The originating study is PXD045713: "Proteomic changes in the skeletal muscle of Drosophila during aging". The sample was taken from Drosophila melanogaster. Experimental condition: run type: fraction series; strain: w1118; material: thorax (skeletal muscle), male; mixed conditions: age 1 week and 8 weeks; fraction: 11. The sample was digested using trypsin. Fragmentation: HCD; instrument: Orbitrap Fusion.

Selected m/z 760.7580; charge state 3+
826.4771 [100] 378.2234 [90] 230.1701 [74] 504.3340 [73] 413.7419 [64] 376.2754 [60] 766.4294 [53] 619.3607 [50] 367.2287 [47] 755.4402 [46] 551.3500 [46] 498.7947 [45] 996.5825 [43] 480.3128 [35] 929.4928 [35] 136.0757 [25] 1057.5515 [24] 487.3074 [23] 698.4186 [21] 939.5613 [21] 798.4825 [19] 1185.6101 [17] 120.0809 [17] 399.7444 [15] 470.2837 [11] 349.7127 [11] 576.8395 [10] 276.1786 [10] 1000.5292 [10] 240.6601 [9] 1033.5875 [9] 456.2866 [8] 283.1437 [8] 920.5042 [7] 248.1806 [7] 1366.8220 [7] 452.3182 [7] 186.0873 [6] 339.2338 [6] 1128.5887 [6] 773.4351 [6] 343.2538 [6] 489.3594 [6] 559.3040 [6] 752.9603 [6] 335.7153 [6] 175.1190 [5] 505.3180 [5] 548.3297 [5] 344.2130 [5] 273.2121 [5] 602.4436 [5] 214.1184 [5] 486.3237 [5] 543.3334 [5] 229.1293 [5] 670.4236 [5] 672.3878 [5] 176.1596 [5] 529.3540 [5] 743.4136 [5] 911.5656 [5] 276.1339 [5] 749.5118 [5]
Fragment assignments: 120.0809 [imm F]; 136.0757 [imm Y]; 186.0873 [GAG internal]; 214.1184 [GVG internal]; 230.1701 [whole tag]; 240.6601 [b2(2+)]; 276.1339 [AFG internal]; 276.1786 [b3(2+)]; 339.2338 [a1]; 349.7127 [b4(2+)]; 367.2287 [b1]; 376.2754 [y1]; 378.2234 [b5(2+)]; 413.7419 [b6(2+)]; 452.3182 [a2]; 470.2837 [b7(2+)]; 480.3128 [b2]; 486.3237 [y2-H2O]; 487.3074 [y2-NH3]; 498.7947 [b8(2+)]; 504.3340 [y2]; 548.3297 [b9(2+)]; 551.3500 [b3]; 576.8395 [b10(2+)]; 619.3607 [y3]; 670.4236 [a4]; 698.4186 [b4]; 755.4402 [b5]; 766.4294 [y4]; 798.4825 [a6]; 826.4771 [b6]; 911.5656 [a7]; 929.4928 [y5]; 939.5613 [b7]; 996.5825 [b8]; 1000.5292 [y6]; 1057.5515 [y7]; 1128.5887 [y8]; 1185.6101 [y9]
Possible sequences:
  (tmt)-HIAFGAIGVGAGAYFDQK(tmt)	99%
Chemical formula: C101[13C]8H164N24[15N]2O27; Backbone bonds with an ion: 17 of 17; Source protein: NADH dehydrogenase [ubiquinone] 1 subunit C2 (ND-B14.5B, Q9VQM2); Protein positions: 57-74; Order taken from the database: none
Apparently also in the isolation window: (tmt)-NQSLTFLIK(tmt)/2 at m/z 761.47, with 489.3594 [y2]; 559.3040 [b3]; 602.4436 [y3]; 672.3878 [b4]; 749.5118 [y4]; 773.4351 [b5]; 920.5042 [b6]; 1033.5875 [b7]